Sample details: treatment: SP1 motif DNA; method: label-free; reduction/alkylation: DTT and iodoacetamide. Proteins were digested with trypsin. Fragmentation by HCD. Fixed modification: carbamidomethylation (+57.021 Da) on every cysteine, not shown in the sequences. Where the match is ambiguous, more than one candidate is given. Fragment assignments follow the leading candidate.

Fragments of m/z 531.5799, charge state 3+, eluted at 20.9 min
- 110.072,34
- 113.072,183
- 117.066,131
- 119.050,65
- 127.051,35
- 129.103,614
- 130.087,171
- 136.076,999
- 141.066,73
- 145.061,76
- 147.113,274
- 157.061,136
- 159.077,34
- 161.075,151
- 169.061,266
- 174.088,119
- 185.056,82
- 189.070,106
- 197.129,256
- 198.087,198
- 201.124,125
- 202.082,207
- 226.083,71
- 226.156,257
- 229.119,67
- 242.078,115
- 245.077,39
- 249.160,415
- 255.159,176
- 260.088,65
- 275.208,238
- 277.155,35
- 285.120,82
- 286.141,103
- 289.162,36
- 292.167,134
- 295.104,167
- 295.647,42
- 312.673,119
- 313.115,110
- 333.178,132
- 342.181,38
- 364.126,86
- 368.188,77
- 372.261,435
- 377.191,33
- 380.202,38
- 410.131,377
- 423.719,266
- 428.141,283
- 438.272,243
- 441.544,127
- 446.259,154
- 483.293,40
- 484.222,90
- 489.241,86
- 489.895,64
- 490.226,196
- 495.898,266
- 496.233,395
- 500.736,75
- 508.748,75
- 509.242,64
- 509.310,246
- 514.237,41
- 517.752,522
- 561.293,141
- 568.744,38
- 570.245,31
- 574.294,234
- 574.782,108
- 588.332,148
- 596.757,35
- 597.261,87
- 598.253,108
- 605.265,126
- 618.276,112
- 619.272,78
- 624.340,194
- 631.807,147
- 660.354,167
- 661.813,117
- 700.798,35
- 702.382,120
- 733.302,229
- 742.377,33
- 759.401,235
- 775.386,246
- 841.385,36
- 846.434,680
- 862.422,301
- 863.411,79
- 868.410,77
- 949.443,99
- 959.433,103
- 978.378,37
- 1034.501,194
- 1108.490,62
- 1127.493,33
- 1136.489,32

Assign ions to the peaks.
{"y(1)-H2O": 129.103, "y(1)-NH3": 130.087, "y(1)": 147.113, "a(2)": 159.077, "b(2)-H2O": 169.061, "int(GGS)": 202.082, "b(3)-H2O": 226.083, "int(GSD-H2O)": 242.078, "int(GSD)": 260.088, "y(2)": 275.208, "int(DLG)": 286.141, "b(4)-H2O": 313.115, "y(3)": 372.261, "y(7)++": 380.202, "y(8)++": 423.719, "b(5)-H2O": 428.141, "y(4)-H2O": 483.293, "y(9)++": 489.241, "y(10)-H2O++": 508.748, "y(10)-NH3++": 509.242, "y(10)++": 517.752, "y(11)++": 574.294, "y(5)": 588.332, "b(7)-H2O": 598.253, "y(12)++": 631.807, "y(6)": 702.382, "y(7)-NH3": 742.377, "y(7)": 759.401, "y(8)": 846.434, "y(10)": 1034.501}

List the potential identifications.
EGGSDLGMSGNSEPKK
Confidence: 99%

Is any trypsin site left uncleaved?
Yes, 1: after K15.